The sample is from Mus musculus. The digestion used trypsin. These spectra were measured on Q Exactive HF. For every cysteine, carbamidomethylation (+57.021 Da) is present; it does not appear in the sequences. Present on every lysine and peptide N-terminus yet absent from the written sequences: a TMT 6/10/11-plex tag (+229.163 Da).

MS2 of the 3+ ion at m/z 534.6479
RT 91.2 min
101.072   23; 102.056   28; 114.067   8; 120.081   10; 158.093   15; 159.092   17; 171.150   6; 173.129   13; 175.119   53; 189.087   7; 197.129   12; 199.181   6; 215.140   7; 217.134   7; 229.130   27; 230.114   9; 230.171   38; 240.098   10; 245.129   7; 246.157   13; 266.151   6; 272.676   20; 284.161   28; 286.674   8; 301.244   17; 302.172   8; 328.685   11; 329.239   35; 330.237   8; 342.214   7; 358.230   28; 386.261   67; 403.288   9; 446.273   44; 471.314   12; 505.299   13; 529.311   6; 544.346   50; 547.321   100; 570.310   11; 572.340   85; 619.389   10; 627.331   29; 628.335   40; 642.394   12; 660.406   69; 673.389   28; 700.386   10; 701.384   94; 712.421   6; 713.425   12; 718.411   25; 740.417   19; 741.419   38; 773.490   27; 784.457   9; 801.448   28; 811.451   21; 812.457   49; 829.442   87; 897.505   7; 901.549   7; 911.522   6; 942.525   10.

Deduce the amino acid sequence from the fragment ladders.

In neutral form, the 3+ precursor at m/z 534.6479 has a mass of 1600.922 Da.

Here is the y series, read from the C-terminus and starting from water plus a proton (19.018):
y1 175.119: +156.101 = R
y2 246.157: +71.038 = A
y4 446.273: +200.116 = a gap (could be L/I + S, or T + V, in either order)
y5 547.321: +101.048 = T
y6 660.406: +113.085 = L/I
y7 773.490: +113.084 = L/I
y8 901.549: +128.059 = Q
From the last y ion up to MH+: 700.38 = a gap (residues unknown)

The b ions, taken from the N-terminus, build up from a proton (1.007):
b1 329.239: +328.232 = V with the terminal +229.16
b2 386.261: +57.022 = G
b3 572.340: +186.079 = W
b4 701.384: +129.044 = E
b5 829.442: +128.058 = Q
b6 942.525: +113.083 = L/I

Partial sequence: VGWEQLLT<gap 200.116>AR. I and L are not distinguished.

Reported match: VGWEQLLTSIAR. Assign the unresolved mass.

Gap 200.116 -> SI (200.116)
Its calculated mass is 1600.914 Da, and the precursor gives 1600.922.

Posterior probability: 99%
Identified fragments:
- immonium Q, 101.072
- immonium E, 102.056
- y1-NH3, 158.093
- immonium W, 159.092
- y1, 175.119
- int. TS, 189.087
- int. LT-H2O, 197.129
- int. LT, 215.140
- y2-NH3, 229.130
- whole tag, 230.171
- y2, 246.157
- int. LTS-H2O, 284.161
- a1, 301.244
- int. LTS, 302.172
- b1, 329.239
- y3-NH3, 342.214
- b2, 386.261
- y4, 446.273
- y5-H2O, 529.311
- a3, 544.346
- y5, 547.321
- b3, 572.340
- y6-H2O, 642.394
- y6, 660.406
- a4, 673.389
- b4, 701.384
- y7, 773.490
- a5, 801.448
- b5, 829.442
- y8, 901.549
- b6, 942.525